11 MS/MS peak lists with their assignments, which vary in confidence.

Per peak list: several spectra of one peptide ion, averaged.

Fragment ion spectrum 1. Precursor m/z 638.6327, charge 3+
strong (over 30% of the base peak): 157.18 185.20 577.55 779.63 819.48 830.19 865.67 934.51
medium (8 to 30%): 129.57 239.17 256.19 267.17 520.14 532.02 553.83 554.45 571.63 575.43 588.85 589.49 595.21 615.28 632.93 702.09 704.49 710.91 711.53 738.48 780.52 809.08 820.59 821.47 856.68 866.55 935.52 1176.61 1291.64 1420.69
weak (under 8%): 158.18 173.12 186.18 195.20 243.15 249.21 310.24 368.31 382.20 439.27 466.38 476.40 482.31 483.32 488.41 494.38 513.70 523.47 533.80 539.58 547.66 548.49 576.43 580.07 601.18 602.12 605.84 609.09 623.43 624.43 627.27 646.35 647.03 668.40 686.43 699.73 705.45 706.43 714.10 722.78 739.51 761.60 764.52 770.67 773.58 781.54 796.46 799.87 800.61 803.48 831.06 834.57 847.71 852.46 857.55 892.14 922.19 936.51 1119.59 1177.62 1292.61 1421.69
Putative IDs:
1. ALATHEDGGKDDESRAEL [very high, 99%]
Modified residues: none
Molecular formula: C77H124N24O33
Theoretical neutral mass: 1912.8763 Da
Intensity explained: 71%
Peak labels: 488.41 -> y4; 575.43 -> y5; 704.49 -> y6; 819.48 -> y7; 934.51 -> y8; 532.02 -> y9(2+); 1119.59 -> y10; 1176.61 -> y11; 588.85 -> y11(2+); 1291.64 -> y12; 646.35 -> y12(2+); 1420.69 -> y13; 710.91 -> y13(2+); 779.63 -> y14(2+); 520.14 -> y14(3+); 830.19 -> y15(2+); 553.83 -> y15(3+); 865.67 -> y16(2+); 577.55 -> y16(3+); 922.19 -> y17(2+); 615.28 -> y17(3+); 185.20 -> b2; 256.19 -> b3; 494.38 -> b5; 623.43 -> b6; 738.48 -> b7; 852.46 -> b9; 548.49 -> b11(2+); 605.84 -> b12(2+); 892.14 -> b17(2+); 595.21 -> b17(3+); 686.43 -> y6-H2O; 702.09 -> y13-H2O(2+); 856.68 -> y16-H2O(2+); 157.18 -> a2; 466.38 -> a5; 632.93 -> p-H2O(3+); 576.43 -> y5 M+1; 705.45 -> y6 M+1; 739.51 -> b7 M+1; 820.59 -> y7 M+1; 935.52 -> y8 M+1; 1177.62 -> y11 M+1; 1292.61 -> y12 M+1; 1421.69 -> y13 M+1

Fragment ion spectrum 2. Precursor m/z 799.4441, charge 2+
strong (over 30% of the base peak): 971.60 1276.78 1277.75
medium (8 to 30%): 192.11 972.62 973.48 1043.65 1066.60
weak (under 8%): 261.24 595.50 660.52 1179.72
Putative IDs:
1. AHIPHAPDVASTLLR [high, 90%]
Modified residues: none
Molecular formula: C71H116N22O20
Theoretical neutral mass: 1596.8736 Da
Intensity explained: 83%
Peak labels: 660.52 -> y6; 971.60 -> y9; 1276.78 -> y12; 192.11 -> b2-NH3; 972.62 -> y9 M+1; 1277.75 -> y12 M+1

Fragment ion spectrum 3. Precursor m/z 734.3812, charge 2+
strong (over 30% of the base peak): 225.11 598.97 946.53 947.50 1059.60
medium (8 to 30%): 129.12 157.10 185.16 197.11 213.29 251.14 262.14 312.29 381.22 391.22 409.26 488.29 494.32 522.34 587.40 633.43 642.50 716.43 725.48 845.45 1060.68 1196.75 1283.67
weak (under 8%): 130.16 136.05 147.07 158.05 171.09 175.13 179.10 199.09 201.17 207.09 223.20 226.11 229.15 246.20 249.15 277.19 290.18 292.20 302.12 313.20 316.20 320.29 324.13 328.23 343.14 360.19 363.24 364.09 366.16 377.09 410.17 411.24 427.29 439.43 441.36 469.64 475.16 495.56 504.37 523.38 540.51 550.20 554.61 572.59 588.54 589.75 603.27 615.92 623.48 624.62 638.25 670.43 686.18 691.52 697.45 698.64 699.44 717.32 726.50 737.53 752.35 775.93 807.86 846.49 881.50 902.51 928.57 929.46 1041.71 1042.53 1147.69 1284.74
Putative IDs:
1. AISHLTEEVQNAR [very high, 99%]
Modified residues: none
Molecular formula: C61H102N20O22
Theoretical neutral mass: 1466.7478 Da
Intensity explained: 65%
Peak labels: 175.13 -> y1; 246.20 -> y2; 360.19 -> y3; 488.29 -> y4; 587.40 -> y5; 716.43 -> y6; 845.45 -> y7; 946.53 -> y8; 1059.60 -> y9; 1196.75 -> y10; 598.97 -> y10(2+); 1283.67 -> y11; 642.50 -> y11(2+); 185.16 -> b2; 409.26 -> b4; 522.34 -> b5; 623.48 -> b6; 312.29 -> b6(2+); 752.35 -> b7; 881.50 -> b8; 229.15 -> y2-NH3; 928.57 -> y8-H2O; 929.46 -> y8-NH3; 633.43 -> y11-H2O(2+); 391.22 -> b4-H2O; 504.37 -> b5-H2O; 381.22 -> a4; 494.32 -> a5; 157.10 -> y1-H2O or a2; 725.48 -> p-H2O(2+); 410.17 -> b4 M+1; 523.38 -> b5 M+1; 588.54 -> y5 M+1; 717.32 -> y6 M+1; 846.49 -> y7 M+1; 947.50 -> y8 M+1; 1060.68 -> y9 M+1; 1284.74 -> y11 M+1

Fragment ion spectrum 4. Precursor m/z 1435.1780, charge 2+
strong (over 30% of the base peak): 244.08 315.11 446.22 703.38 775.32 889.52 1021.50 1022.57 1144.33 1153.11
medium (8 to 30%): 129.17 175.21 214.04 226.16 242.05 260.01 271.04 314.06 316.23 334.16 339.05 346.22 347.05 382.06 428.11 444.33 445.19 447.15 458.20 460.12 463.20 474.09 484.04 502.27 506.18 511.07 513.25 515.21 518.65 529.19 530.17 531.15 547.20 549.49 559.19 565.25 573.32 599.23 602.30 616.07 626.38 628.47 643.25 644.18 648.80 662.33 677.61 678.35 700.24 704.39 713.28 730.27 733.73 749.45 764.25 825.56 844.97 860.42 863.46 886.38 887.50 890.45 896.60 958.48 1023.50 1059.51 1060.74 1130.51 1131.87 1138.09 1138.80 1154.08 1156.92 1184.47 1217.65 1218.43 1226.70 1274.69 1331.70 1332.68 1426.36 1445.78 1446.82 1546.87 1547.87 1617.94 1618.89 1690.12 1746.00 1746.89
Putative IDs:
1. ADGSSFPSFNLGAATN(deam)GGSATALATSAEAPK [high, 85%]
2. ADGSSFPSFN(deam)LGAATNGGSATALATSAEAPK [very low, 15%]
The peaks do not settle the modification site.
Modified residues: deamidation on N16
Molecular formula: C122H189N33O47
Theoretical neutral mass: 2868.3414 Da
Intensity explained: 36%
Peak labels, taking the likeliest candidate: 315.11 -> y3; 444.33 -> y4; 515.21 -> y5; 602.30 -> y6; 703.38 -> y7; 887.50 -> y9; 958.48 -> y10; 1059.51 -> y11; 1130.51 -> y12; 1217.65 -> y13; 1274.69 -> y14; 1331.70 -> y15; 1547.87 -> y17; 1618.89 -> y18; 1746.89 -> y20; 1153.11 -> y25(2+); 1226.70 -> y26(2+); 565.25 -> b6; 662.33 -> b7; 129.17 -> y1-H2O; 1144.33 -> y25-H2O(2+); 547.20 -> b6-H2O; 644.18 -> b7-H2O; 226.16 -> y2-H2O or b3-H2O; 244.08 -> b3 or y2; 1426.36 -> p-H2O(2+); 704.39 -> y7 M+1

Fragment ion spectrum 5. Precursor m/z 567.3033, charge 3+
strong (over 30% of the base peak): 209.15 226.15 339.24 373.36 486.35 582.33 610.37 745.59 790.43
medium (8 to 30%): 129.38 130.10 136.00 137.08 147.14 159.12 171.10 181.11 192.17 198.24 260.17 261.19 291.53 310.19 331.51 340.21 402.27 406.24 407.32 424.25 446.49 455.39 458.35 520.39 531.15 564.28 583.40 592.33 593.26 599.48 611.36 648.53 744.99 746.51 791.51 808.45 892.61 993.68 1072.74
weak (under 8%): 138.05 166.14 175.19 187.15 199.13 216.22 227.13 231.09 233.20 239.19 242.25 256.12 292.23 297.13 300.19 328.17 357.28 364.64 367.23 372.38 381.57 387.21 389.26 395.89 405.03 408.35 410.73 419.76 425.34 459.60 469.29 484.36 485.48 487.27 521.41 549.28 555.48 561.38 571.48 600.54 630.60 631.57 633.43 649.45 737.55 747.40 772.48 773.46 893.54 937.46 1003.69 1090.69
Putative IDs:
1. AHTNWPTFPQIFIK [very high, 99%]
Modified residues: none
Molecular formula: C83H118N20O19
Theoretical neutral mass: 1698.8882 Da
Intensity explained: 48%
Peak labels: 147.14 -> y1; 260.17 -> y2; 407.32 -> y3; 520.39 -> y4; 648.53 -> y5; 745.59 -> y6; 373.36 -> y6(2+); 892.61 -> y7; 993.68 -> y8; 1090.69 -> y9; 209.15 -> b2; 310.19 -> b3; 424.25 -> b4; 610.37 -> b5; 808.45 -> b7; 130.10 -> y1-NH3; 242.25 -> y2-H2O; 389.26 -> y3-H2O; 292.23 -> b3-H2O; 406.24 -> b4-H2O; 592.33 -> b5-H2O; 790.43 -> b7-H2O; 937.46 -> b8-H2O; 181.11 -> a2; 159.12 -> W immonium; 408.35 -> y3 M+1; 425.34 -> b4 M+1; 521.41 -> y4 M+1; 611.36 -> b5 M+1; 649.45 -> y5 M+1; 791.51 -> b7-H2O M+1; 893.54 -> y7 M+1

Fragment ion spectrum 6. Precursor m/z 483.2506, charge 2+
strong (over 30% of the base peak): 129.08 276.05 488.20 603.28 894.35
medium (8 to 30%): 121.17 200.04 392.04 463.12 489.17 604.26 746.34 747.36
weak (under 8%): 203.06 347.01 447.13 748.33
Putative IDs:
1. AGAYDLVEK [very high, 99%]
Modified residues: none
Molecular formula: C43H68N10O15
Theoretical neutral mass: 964.4866 Da
Intensity explained: 75%
Peak labels: 276.05 -> y2; 488.20 -> y4; 603.28 -> y5; 894.35 -> y8; 200.04 -> b3; 129.08 -> b2 or y1-H2O; 489.17 -> y4 M+1; 604.26 -> y5 M+1

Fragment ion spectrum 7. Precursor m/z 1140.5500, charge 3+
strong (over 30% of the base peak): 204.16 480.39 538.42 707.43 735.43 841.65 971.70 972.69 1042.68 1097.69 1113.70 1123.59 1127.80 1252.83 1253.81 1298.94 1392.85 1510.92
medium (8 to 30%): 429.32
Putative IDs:
1. DIM(ox)EMVAPAGPM(ox)YQ(deam)AGTLSGNPLAMTAGIHTLK [low, 40%]
2. DIMEM(ox)VAPAGPM(ox)YQAGTLSGN(deam)PLAMTAGIHTLK [very low, 10%]
3. DIM(ox)EMVAPAGPM(ox)YQAGTLSGN(deam)PLAMTAGIHTLK [very low, 10%]
The peaks do not settle the modification site.
Peak labels, taking the likeliest candidate: 971.70 -> y9; 1042.68 -> y10; 1252.83 -> y12; 1510.92 -> y15; 1392.85 -> y28(2+); 735.43 -> b6; 480.39 -> y4-H2O; 1298.94 -> y26-H2O(2+); 707.43 -> a6; 1253.81 -> y12 M+1

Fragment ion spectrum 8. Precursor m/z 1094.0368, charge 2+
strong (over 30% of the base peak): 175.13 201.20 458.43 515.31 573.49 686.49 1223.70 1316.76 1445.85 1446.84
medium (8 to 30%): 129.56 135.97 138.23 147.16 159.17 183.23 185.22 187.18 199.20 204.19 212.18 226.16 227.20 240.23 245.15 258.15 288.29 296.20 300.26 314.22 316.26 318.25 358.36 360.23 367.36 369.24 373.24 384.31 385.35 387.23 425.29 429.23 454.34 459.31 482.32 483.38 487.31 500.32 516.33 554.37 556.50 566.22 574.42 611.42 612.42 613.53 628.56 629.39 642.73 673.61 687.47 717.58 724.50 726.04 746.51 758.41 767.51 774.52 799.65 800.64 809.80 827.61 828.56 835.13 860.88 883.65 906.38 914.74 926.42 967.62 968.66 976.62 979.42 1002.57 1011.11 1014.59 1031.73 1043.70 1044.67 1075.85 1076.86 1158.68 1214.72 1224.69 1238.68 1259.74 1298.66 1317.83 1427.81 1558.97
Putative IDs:
1. EALADELEGTDEDIIN(deam)GIIR [very high, 99%]
Modified residues: deamidation on N16
Molecular formula: C92H151N23O38
Theoretical neutral mass: 2186.0590 Da
Intensity explained: 47%
Peak labels: 175.13 -> y1; 288.29 -> y2; 458.43 -> y4; 573.49 -> y5; 686.49 -> y6; 799.65 -> y7; 914.74 -> y8; 1043.70 -> y9; 1158.68 -> y10; 1259.74 -> y11; 1316.76 -> y12; 1445.85 -> y13; 1558.97 -> y14; 201.20 -> b2; 314.22 -> b3; 385.35 -> b4; 500.32 -> b5; 629.39 -> b6; 1427.81 -> y13-H2O; 183.23 -> b2-H2O; 296.20 -> b3-H2O; 367.36 -> b4-H2O; 482.32 -> b5-H2O; 611.42 -> b6-H2O; 724.50 -> b7-H2O; 459.31 -> y4 M+1; 574.42 -> y5 M+1; 612.42 -> b6-H2O M+1; 687.47 -> y6 M+1; 800.64 -> y7 M+1; 1044.67 -> y9 M+1; 1317.83 -> y12 M+1; 1446.84 -> y13 M+1

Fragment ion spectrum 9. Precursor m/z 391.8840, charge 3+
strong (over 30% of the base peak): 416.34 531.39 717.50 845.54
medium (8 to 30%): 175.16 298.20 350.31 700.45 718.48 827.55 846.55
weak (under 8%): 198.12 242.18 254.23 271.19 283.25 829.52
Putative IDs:
1. ASGIQWDLRK [high, 90%]
Modified residues: none
Molecular formula: C52H84N16O15
Theoretical neutral mass: 1172.6302 Da
Intensity explained: 88%
Peak labels: 416.34 -> y3; 531.39 -> y4; 717.50 -> y5; 845.54 -> y6; 700.45 -> y5-NH3; 350.31 -> y5-H2O(2+); 827.55 -> y6-H2O; 198.12 -> b3-H2O; 718.48 -> y5 M+1; 846.55 -> y6 M+1

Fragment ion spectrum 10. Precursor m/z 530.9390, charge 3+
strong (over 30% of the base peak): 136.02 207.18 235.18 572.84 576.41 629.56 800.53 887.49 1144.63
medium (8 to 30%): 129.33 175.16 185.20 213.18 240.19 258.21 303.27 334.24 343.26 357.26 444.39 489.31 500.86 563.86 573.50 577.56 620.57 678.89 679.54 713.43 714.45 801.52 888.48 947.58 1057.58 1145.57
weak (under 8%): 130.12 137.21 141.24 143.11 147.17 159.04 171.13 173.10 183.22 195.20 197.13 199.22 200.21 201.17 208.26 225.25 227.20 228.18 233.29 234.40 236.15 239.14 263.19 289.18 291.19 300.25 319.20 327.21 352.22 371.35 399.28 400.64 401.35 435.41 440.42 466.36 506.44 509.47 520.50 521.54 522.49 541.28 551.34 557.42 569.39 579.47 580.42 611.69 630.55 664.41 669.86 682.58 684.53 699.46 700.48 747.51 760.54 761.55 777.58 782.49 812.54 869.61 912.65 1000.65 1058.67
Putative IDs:
1. AYVLSGLSSHSWQR [very high, 99%]
Modified residues: none
Molecular formula: C71H107N21O21
Theoretical neutral mass: 1589.7950 Da
Intensity explained: 65%
Peak labels: 175.16 -> y1; 303.27 -> y2; 489.31 -> y3; 576.41 -> y4; 713.43 -> y5; 357.26 -> y5(2+); 800.53 -> y6; 887.49 -> y7; 444.39 -> y7(2+); 1000.65 -> y8; 500.86 -> y8(2+); 1057.58 -> y9; 1144.63 -> y10; 572.84 -> y10(2+); 629.56 -> y11(2+); 678.89 -> y12(2+); 760.54 -> y13(2+); 235.18 -> b2; 334.24 -> b3; 563.86 -> y10-H2O(2+); 620.57 -> y11-H2O(2+); 207.18 -> a2; 136.02 -> Y immonium; 577.56 -> y4 M+1; 714.45 -> y5 M+1; 801.52 -> y6 M+1; 888.48 -> y7 M+1; 1058.67 -> y9 M+1; 1145.57 -> y10 M+1

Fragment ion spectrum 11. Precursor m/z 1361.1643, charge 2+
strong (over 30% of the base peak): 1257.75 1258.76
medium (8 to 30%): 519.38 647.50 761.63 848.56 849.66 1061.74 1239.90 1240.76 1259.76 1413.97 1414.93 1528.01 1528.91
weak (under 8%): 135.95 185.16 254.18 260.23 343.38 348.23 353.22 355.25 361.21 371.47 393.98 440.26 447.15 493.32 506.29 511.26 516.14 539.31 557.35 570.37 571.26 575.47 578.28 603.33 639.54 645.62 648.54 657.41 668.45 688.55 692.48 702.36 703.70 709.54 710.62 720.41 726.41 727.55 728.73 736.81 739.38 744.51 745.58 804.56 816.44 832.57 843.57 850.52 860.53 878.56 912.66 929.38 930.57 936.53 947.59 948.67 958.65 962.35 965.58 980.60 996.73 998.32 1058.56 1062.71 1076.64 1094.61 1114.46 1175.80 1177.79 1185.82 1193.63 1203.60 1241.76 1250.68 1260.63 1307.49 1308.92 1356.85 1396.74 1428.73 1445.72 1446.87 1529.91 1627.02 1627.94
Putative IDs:
1. ADYPSSVGTSEVN(deam)GVPVNVSNGAGTTLK [moderate, 70%]
2. ADYPSSVGTSEVNGVPVN(deam)VSNGAGTTLK [very low, 20%]
3. ADYPSSVGTSEVNGVPVNVSN(deam)GAGTTLK [very low, 5%]
The peaks do not settle the modification site.
Peak labels, taking the likeliest candidate: 260.23 -> y2; 519.38 -> y5; 647.50 -> y7; 761.63 -> y8; 848.56 -> y9; 1061.74 -> y11; 1257.75 -> y13; 1356.85 -> y14; 1413.97 -> y15; 1528.91 -> y16; 1627.94 -> y17; 720.41 -> b7; 878.56 -> b9; 965.58 -> b10; 1094.61 -> b11; 1193.63 -> b12; 343.38 -> y3-H2O; 744.51 -> y8-NH3; 930.57 -> y10-NH3; 1239.90 -> y13-H2O; 1240.76 -> y13-NH3; 603.33 -> b6-H2O; 702.36 -> b7-H2O; 860.53 -> b9-H2O; 1076.64 -> b11-H2O; 506.29 -> a5; 692.48 -> a7; 648.54 -> y7 M+1; 849.66 -> y9 M+1; 1062.71 -> y11 M+1; 1241.76 -> y13-NH3 M+1; 1258.76 -> y13 M+1; 1414.93 -> y15 M+1; 1529.91 -> y16 M+1

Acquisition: The sample comes from Zea mays. Fragmentation technique: HCD. Fragment m/z values are accurate only to about 0.5.